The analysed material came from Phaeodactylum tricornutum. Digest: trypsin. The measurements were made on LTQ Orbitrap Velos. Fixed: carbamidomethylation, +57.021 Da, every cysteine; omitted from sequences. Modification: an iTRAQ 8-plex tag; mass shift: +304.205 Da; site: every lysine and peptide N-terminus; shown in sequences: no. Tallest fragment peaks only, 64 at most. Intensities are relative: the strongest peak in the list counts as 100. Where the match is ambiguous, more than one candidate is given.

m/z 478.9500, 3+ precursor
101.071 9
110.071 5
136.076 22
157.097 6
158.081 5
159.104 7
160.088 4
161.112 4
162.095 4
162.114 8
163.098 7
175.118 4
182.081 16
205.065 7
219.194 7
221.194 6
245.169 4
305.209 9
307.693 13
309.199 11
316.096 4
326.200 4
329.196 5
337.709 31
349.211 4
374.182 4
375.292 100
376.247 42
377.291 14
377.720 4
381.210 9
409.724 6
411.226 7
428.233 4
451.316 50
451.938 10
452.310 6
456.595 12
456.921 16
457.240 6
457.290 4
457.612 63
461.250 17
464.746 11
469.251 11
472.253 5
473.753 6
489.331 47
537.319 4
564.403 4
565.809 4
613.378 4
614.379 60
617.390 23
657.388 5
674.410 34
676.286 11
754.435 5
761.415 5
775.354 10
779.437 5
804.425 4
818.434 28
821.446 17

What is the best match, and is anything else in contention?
{"AIQGM[Oxidation]YK": "high"}

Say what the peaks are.
451.316: y1+ +K, 614.379: y2+ +Y, 307.693: y2++, 761.415: y3+ +M[Oxidation], 381.210: y3++, 818.434: y4+ +G, 409.724: y4++, 473.753: y5++ +Q, 376.247: b1+ +A, 489.331: b2+ +I, 617.390: b3+ +Q, 674.410: b4+ +G, 821.446: b5+ +M[Oxidation], 349.211: y3-CH4SO++, 754.435: y4-CH4SO+, 377.720: y4-CH4SO++, 657.388: b4-NH3+, 804.425: b5-NH3+, 457.612: prec-CH4SO+++, 205.065: int GM[Oxidation], 101.071: immonium Q, 136.076: immonium Y, 305.209: tag ion

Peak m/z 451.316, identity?
At m/z 451.316 the ion is y1+, which denotes the last residue (K), charge 1+.

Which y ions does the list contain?
y1, y2, y3, y4 and y5.

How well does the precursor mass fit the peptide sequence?
We calculate m/z 478.9460, so the error is +8.3 ppm.